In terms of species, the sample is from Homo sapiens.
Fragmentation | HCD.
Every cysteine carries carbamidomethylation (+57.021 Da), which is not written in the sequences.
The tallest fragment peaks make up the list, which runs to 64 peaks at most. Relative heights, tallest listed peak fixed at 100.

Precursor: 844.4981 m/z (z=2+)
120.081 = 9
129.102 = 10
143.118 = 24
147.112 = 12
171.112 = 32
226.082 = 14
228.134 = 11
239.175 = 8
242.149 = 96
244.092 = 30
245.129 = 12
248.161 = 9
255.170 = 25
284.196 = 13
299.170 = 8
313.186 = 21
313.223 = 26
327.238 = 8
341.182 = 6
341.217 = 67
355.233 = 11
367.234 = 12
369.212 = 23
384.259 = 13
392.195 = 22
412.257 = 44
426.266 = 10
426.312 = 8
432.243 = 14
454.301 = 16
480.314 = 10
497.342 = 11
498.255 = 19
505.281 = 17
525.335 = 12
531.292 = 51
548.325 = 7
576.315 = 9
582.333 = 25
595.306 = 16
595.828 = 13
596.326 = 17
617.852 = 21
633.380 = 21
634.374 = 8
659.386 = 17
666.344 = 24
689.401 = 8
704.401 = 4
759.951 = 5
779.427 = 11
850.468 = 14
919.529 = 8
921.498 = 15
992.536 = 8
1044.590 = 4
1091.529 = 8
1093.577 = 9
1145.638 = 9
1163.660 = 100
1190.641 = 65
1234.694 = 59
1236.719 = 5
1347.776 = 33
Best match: GIAVIAPFFLKPWTK
ID confidence: very strong
Elemental formula: C86H130N18O17
Monoisotopic mass: 1686.9861 Da
Share of listed intensity explained: 56%
Backbone bonds with an ion: 10 of 14
Species: Homo sapiens
Precursor neutral mass: 1686.982 Da
Stretches of unproven order: G1-I2, P7-F8, F9-L10, P12-W13
Fragment matches: immonium F at 120.081, y1-H2O at 129.102, a2 at 143.118, y1 at 147.112, b2 at 171.112, b3 at 242.149, int. PF at 245.129, y2 at 248.161, int. IAV at 284.196, a4 at 313.223, b4 at 341.217, int. AVIA at 355.233, int. PFF at 392.195, b5 at 454.301, a6 at 497.342, int. PFFL at 505.281, b6 at 525.335, y4 at 531.292, y9 2+ at 582.333, y10 2+ at 617.852, y5 at 659.386, y7 at 919.529, y9-H2O at 1145.638, y9 at 1163.660, y10 at 1234.694, y11 at 1347.776